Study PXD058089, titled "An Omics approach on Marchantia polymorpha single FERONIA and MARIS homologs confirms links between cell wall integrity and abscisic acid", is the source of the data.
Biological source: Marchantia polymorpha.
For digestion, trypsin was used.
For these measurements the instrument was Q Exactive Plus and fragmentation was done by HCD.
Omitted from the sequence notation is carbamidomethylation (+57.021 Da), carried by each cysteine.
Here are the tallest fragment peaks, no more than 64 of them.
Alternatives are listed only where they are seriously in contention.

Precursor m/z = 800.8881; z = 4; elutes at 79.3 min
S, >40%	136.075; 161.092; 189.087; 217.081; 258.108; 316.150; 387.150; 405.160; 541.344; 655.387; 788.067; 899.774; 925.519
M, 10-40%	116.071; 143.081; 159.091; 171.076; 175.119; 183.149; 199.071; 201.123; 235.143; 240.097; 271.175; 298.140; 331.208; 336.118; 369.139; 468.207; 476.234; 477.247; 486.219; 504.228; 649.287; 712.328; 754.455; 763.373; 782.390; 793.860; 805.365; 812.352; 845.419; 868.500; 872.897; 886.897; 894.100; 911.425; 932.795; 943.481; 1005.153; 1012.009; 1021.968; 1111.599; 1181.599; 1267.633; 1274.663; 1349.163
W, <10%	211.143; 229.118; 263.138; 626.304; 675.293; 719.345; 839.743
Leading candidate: STSEVYGDPLEHPQKEEYWGNVNPIGVR 0.99
PTMs: none; Molecular formula: C142H210N38O47; Monoisotopic mass: 3199.5211 Da; Error: +0.7 ppm; Explained intensity: 80%; Cleavages seen: 16 of 27; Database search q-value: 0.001; Residues the ladder does not order: S1-T2, S3-E4, G7-D8, P9-E11, P13-E17, P24-I25, G26-V27
Fragment assignments: 136.08 = imm. Y | 159.09 = imm. W | 161.09 = a2 | 171.08 = b2-H2O | 175.12 = y1 | 183.15 = int. PL-CO | 189.09 = b2 | 199.07 = int. SE-H2O | 201.12 = int. EV-CO | 211.14 = int. PL | 217.08 = int. SE | 229.12 = int. EV | 235.14 = int. VY-CO | 258.11 = b3-H2O | 263.14 = int. VY | 271.18 = y5²⁺ | 298.14 = int. SEV-H2O | 316.15 = int. SEV | 331.21 = y3 | 336.12 = int. YGD | 387.15 = b4-H2O | 405.16 = b4 | 476.23 = a5 | 477.25 = int. PLEH | 486.22 = b5-H2O | 504.23 = b5 | 541.34 = y5 | 649.29 = b6-H2O | 655.39 = y6 | 754.46 = y7 | 788.07 = y20³⁺ | 845.42 = y22³⁺ | 868.50 = y8 | 899.77 = y23³⁺ | 925.52 = y9 | 932.80 = y24³⁺ | 943.48 = y16²⁺ | 1012.01 = y17²⁺ | 1111.60 = y10 | 1181.60 = y20²⁺ | 1267.63 = y22²⁺ | 1274.66 = y11 | 1349.16 = y23²⁺